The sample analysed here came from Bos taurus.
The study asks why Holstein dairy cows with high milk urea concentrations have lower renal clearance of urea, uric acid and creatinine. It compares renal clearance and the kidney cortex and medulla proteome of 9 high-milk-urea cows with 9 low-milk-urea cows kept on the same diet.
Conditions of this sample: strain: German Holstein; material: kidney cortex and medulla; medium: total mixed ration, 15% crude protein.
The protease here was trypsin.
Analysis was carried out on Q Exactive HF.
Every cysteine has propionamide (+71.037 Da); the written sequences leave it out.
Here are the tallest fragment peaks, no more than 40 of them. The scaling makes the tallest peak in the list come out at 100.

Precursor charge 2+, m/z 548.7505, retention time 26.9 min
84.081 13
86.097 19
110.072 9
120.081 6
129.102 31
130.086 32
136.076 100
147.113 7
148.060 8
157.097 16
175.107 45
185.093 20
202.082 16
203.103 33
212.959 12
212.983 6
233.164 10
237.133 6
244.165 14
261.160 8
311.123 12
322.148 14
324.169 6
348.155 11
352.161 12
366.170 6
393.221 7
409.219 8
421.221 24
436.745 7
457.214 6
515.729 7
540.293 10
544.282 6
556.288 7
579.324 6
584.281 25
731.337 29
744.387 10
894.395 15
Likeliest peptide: TTYPSHVYE
Conf.: probable, 95%
Not ruled out: none close
Chemical formula: C50H69N11O17
Calculated mass: 1095.4873 Da
Mass error: -0.8 ppm
Explained intensity: 57%
Cleavages seen: 4 of 8
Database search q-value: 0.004
Measured neutral mass: 1095.486 Da
Order not shown by the fragments: P4-V7
Assignments:
84.081 13 ?
86.097 19 ?
110.072 9 imm(H)
120.081 6 ?
129.102 31 ?
130.086 32 ?
136.076 100 imm(Y)
147.113 7 ?
148.060 8 y1
157.097 16 ?
175.107 45 a2
185.093 20 b2-H2O
202.082 16 ?
203.103 33 b2
212.959 12 ?
212.983 6 ?
233.164 10 ?
237.133 6 HV internal
244.165 14 ?
261.160 8 ?
311.123 12 y2
322.148 14 PSH internal
324.169 6 SHV internal
348.155 11 b3-H2O
352.161 12 ?
366.170 6 b3
393.221 7 ?
409.219 8 ?
421.221 24 PSHV internal
436.745 7 ?
457.214 6 ?
515.729 7 ?
540.293 10 ?
544.282 6 ?
556.288 7 ?
579.324 6 ?
584.281 25 PSHVY internal
731.337 29 y6
744.387 10 ?
894.395 15 y7